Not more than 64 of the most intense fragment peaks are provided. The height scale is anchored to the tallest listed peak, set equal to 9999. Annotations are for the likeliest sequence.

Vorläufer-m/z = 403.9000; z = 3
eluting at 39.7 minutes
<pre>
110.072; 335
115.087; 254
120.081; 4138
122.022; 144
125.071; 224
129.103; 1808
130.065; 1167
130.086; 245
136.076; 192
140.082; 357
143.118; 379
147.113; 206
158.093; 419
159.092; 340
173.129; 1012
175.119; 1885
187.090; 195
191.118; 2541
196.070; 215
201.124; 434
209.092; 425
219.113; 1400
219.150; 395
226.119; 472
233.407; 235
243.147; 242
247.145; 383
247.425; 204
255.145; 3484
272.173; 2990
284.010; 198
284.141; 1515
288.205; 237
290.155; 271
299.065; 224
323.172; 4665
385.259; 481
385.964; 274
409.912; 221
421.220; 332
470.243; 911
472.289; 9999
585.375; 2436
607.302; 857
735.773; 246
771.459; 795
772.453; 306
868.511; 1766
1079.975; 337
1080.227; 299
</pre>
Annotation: 175.119 -> y1 +R, 272.173 -> y2 +P, 385.259 -> y3 +L, 472.289 -> y4 +S, 585.375 -> y5 +I, 771.459 -> y6 +W, 868.511 -> y7 +P, 158.093 -> y1-NH3, 255.145 -> y2-NH3, 196.070 -> b2-H2O, 421.220 -> b4-H2O, 607.302 -> b5-H2O, 173.129 -> internal IS-CO, 201.124 -> internal IS, 243.147 -> internal NK, 284.141 -> internal PW, 159.092 -> imm(W)
Plausible peptides:
  (ac)-GNKPWISLPR [fairly high]
Monoisotopic mass: 1208.6666 Da; Matched intensity: 55%; Neutral mass: 1208.678 Da; Residues the ladder does not order: G1-K3

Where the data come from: Derived from Homo sapiens. Digestion protease: trypsin. Fragment ions were generated by HCD.